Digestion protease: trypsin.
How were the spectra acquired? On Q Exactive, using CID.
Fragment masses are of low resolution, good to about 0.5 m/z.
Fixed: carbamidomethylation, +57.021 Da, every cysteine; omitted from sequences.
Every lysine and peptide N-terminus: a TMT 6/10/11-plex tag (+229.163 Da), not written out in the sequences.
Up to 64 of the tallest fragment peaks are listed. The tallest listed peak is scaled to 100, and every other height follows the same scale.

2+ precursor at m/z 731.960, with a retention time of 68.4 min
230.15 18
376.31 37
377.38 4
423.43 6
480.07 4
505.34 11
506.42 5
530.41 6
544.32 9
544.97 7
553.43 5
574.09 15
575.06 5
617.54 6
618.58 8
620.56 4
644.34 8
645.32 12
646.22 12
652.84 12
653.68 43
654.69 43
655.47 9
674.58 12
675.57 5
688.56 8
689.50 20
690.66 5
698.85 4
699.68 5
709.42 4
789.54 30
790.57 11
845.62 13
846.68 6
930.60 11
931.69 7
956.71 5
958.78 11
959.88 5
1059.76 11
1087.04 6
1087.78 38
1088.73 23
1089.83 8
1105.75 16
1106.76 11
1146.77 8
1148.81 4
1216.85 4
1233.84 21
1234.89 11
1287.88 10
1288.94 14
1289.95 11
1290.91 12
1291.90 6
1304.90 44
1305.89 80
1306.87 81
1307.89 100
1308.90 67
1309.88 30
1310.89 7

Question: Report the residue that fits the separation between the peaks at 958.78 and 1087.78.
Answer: For a gap of 129.00, the match is glutamate (E), with residue mass 129.04.

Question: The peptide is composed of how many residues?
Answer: 7 residues in total.

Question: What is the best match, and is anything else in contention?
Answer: SKGNLEK - 90%

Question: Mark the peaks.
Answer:
| m/z | ion |
|---|---|
| 1087.78 | b6 |
| 376.31 | y1 |
| 789.54 | y5 |
| 1088.73 | b6+i |
| 574.09 | y6^2 |
| 845.62 | b4 |
| 674.58 | b2 |
| 505.34 | y2 |
| 958.78 | b5 |
| 790.57 | y5+i |
| 1059.76 | a6 |
| 1146.77 | y6 |
| 618.58 | y3 |
| 846.68 | b4+i |
| 423.43 | b4^2 |
| 675.57 | b2+i |
| 959.88 | b5+i |
| 506.42 | y2+i |
| 377.38 | y1+i |

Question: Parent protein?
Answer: Myosin-1 (Myh1, Q5SX40), residues 1248 to 1254.

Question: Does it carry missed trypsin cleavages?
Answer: 1, namely after K2.